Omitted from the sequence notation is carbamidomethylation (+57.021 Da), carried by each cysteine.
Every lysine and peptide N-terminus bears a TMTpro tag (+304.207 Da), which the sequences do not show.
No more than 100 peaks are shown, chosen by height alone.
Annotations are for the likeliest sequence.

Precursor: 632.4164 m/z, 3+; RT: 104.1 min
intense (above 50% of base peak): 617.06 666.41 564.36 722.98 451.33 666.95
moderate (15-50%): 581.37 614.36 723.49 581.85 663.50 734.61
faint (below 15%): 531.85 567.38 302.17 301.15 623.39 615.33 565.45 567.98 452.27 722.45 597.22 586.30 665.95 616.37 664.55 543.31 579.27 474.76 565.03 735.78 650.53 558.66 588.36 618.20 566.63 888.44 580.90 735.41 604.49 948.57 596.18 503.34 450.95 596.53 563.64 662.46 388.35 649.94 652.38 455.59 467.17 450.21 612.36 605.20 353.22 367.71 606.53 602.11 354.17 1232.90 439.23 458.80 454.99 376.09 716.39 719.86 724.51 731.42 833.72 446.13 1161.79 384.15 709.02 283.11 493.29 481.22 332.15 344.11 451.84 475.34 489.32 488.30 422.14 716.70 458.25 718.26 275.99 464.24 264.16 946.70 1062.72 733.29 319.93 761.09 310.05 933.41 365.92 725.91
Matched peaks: 451.33 is y1+; 564.36 is y2+; 567.38 is b5++; 617.06 is b6++; 663.50 is y3+; 664.55 is y3+ iso1; 666.41 is b7++; 722.98 is b8++
Proposed peptide: KQPGNVVIK - medium, 80%; or something unlisted - very low, 20%
Measured neutral mass: 1894.227 Da

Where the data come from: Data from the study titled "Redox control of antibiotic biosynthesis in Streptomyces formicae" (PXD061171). The sample was taken from Streptomyces formicae. Conditions of this sample: material: whole-cell biomass; medium: SFM agar; time: 5 days growth. Proteolytic enzyme: trypsin. Spectra were recorded on Orbitrap Eclipse using CID fragmentation. MS2 resolution: low (0.5 m/z tolerance).